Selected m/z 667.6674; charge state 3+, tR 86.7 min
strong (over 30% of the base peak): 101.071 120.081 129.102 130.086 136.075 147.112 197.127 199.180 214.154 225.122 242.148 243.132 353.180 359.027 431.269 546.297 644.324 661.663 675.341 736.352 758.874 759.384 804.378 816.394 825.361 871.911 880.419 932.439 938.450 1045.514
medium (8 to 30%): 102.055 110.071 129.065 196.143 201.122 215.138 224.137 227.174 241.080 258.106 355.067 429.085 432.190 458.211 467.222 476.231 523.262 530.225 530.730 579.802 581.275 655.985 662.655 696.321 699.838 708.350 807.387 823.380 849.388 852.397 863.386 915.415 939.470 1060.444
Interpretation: QLQDTQELLQEEN(deam)RQK (strong); QLQDTQELLQEENRQ(deam)K (very weak)
Modified residues: deamidation on N13
Formula: C82H137N25O33
Theoretical neutral mass: 1999.9811 Da
Error: -0.3 ppm
Share of listed intensity explained: 67%
Bond coverage: 13 of 15
Measured neutral mass: 1999.980 Da
Peak assignments (best match):
* 147.11 = y1
* 431.27 = y3
* 546.30 = y4
* 675.34 = y5
* 804.38 = y6
* 932.44 = y7
* 1045.51 = y8
* 523.26 = y8(2+)
* 579.80 = y9(2+)
* 644.32 = y10(2+)
* 708.35 = y11(2+)
* 758.87 = y12(2+)
* 816.39 = y13(2+)
* 880.42 = y14(2+)
* 242.15 = b2
* 129.10 = y1-H2O
* 130.09 = y1-NH3
* 915.42 = y7-NH3
* 458.21 = y7-NH3(2+)
* 699.84 = y11-NH3(2+)
* 807.39 = y13-H2O(2+)
* 871.91 = y14-NH3(2+)
* 224.14 = b2-H2O
* 225.12 = b2-NH3
* 353.18 = b3-NH3
* 467.22 = b4-H2O
* 696.32 = b6-H2O
* 825.36 = b7-H2O
* 938.45 = b8-H2O
* 101.07 = a1
* 214.15 = a2
* 661.66 = precursor-H2O(3+)
* 199.18 = internal LL-CO
* 215.14 = internal EL-CO
* 227.17 = internal LL
* 243.13 = internal EL
* 258.11 = internal QE
* 102.06 = Imm-E

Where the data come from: Origin (species): Homo sapiens. Conditions of this sample: material: colorectal tissue, microdissected cells (FFPE); clinical group: adenoma. Precursors were fragmented using HCD.